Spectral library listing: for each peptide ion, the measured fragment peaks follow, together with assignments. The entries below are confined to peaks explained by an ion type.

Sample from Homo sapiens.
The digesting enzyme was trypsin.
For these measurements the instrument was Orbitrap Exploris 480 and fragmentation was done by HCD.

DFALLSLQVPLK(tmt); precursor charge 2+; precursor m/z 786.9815
(120.081,0.12) = immonium F | (157.133,0.04) = internal AL-CO | (183.113,0.03) = internal LS-H2O | (185.129,0.03) = internal AL | (201.124,0.05) = internal LS | (219.113,0.03) = internal FA | (230.170,0.23) = cleaved tag | (235.107,0.18) = a2+ | (242.150,0.03) = internal LQ | (263.103,0.36) = b2+
(296.197,0.02) = internal LLS-H2O | (311.172,0.02) = internal SLQ-H2O | (314.209,0.02) = internal LLS | (329.183,0.04) = internal SLQ | (332.199,0.03) = internal FAL | (334.140,0.55) = b3+ | (376.276,0.36) = y1+ | (419.232,0.02) = a4+ | (447.222,0.14) = b4+ | (489.360,0.10) = y2+
(560.304,0.03) = b5+ | (586.413,1.00) = y3+ | (629.326,0.02) = b6-H2O+ | (647.345,0.02) = b6+ | (685.482,0.21) = y4+ | (796.519,0.05) = y5-NH3+ | (813.540,0.05) = y5+ | (926.625,0.03) = y6+ | (1013.653,0.04) = y7+
Confidence in the match: 99%

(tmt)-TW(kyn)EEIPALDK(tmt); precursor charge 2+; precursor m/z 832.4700
(169.098,0.08) = internal PA | (230.170,0.99) = cleaved tag | (303.223,0.12) = a1+ | (331.217,0.19) = b1+ | (376.277,0.83) = y1+ | (491.307,0.17) = y2+ | (521.293,0.21) = b2+ | (604.394,0.11) = y3+ | (650.334,0.37) = b3+ | (751.382,0.27) = a4+
(772.477,0.85) = y5+ | (779.377,1.00) = b4+ | (864.467,0.17) = a5+ | (892.465,0.35) = b5+
Confidence in the match: 90%

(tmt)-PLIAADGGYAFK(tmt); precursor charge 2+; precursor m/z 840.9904
(120.081,0.28) = immonium F | (136.076,0.13) = immonium Y | (230.170,1.00) = cleaved tag | (376.275,0.31) = y1+ | (412.309,0.11) = a2+ | (440.307,0.32) = b2+ | (523.349,0.10) = y2+ | (553.391,0.20) = b3+ | (594.375,0.08) = y3+ | (624.434,0.06) = b4+
(695.467,0.10) = b5+ | (810.486,0.11) = b6+ | (871.486,0.13) = y6+ | (986.519,0.06) = y7+ | (1057.568,0.09) = y8+ | (1087.604,0.06) = b9+ | (1128.595,0.15) = y9+
Confidence in the match: 99%

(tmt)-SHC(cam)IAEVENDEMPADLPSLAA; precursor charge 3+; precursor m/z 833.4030
(110.071,0.30) = immonium H | (133.042,0.12) = immonium C(cam) | (157.098,0.20) = internal PS-CO | (167.082,0.44) = internal PS-H2O | (185.092,0.29) = internal PS | (201.124,0.11) = internal SL | (229.117,0.17) = internal EV | (230.170,1.00) = cleaved tag | (280.166,0.27) = internal LPS-H2O | (284.123,0.99) = internal PAD
(298.178,0.13) = internal LPS | (307.647,0.17) = b3++ | (317.201,0.12) = b1+ | (364.192,0.31) = b4++ | (369.214,0.27) = internal PSLA | (397.211,0.12) = internal PADL | (399.710,0.38) = b5++ | (454.261,0.33) = b2+ | (458.186,0.12) = internal VEND | (464.230,0.88) = b6++
(513.765,0.21) = b7++ | (578.298,0.17) = b8++ | (614.288,0.23) = b3+ | (684.313,0.22) = b10-NH3++ | (692.824,0.48) = b10++ | (727.378,0.24) = b4+ | (748.827,0.30) = b11-NH3++ | (757.345,0.75) = b11++ | (798.403,0.22) = b5+ | (927.456,0.62) = b6+
(1026.536,0.39) = b7+ | (1155.583,0.22) = b8+ | (1384.654,0.17) = b10+ | (1513.677,0.24) = b11+
Confidence in the match: 90%